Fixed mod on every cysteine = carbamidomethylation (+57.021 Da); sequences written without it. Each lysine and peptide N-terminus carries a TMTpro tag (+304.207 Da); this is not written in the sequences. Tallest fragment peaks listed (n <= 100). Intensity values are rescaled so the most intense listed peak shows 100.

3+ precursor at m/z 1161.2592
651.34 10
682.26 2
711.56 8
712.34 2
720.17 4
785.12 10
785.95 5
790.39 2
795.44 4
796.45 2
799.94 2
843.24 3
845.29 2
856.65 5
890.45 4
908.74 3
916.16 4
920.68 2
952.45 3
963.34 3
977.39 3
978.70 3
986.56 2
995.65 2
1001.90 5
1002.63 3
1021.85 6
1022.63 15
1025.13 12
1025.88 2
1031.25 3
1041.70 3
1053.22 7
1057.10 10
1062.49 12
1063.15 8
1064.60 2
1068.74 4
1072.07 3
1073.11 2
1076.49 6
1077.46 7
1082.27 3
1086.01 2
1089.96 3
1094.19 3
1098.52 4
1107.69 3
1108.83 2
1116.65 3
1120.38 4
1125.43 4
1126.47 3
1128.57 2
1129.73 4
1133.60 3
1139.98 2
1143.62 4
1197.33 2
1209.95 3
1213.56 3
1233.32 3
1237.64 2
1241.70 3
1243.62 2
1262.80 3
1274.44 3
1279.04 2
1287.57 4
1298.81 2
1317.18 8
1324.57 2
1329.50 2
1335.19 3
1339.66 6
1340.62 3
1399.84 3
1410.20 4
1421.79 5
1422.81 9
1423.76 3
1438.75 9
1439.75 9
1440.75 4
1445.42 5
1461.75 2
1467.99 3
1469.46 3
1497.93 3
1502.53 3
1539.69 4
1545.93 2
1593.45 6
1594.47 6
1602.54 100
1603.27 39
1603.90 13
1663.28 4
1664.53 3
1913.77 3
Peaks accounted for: y6 = 1098.52 | y8 = 1324.57 | y9 2+ = 711.56 | y10 2+ = 785.12 | b3 = 682.26 | b4 = 795.44 | b6 = 995.65 | y15-H2O 2+ = 1062.49 | b10-NH3 = 1422.81 | b4 13C = 796.45 | b10-NH3 13C = 1423.76
Match: VDYILSVMN[Deamidated]VPDFDFPPEFYEHAK (very low, 20%); else VDYILSVMNVPDFDFPPEFYEHAK picked at isotope +1 (very low, 10%); else something unlisted (moderate, 70%)
A deamidated peptide is hard to tell from a heavier isotope of the unmodified one.

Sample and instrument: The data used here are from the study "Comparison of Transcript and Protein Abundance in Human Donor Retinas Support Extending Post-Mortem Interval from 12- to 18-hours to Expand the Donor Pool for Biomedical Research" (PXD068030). The biological source of the sample is Homo sapiens. Recorded for this sample: material: retina (macular punch inferior to fovea); mixed in multiplex: post-mortem interval 12 h and 18 h, 7 donors; fraction: high pH fraction 35% acetonitrile. Digestion of the proteins employed trypsin. The instrument was Orbitrap Eclipse, and the fragmentation method was CID. The fragment scans are low resolution (about ±0.5 m/z).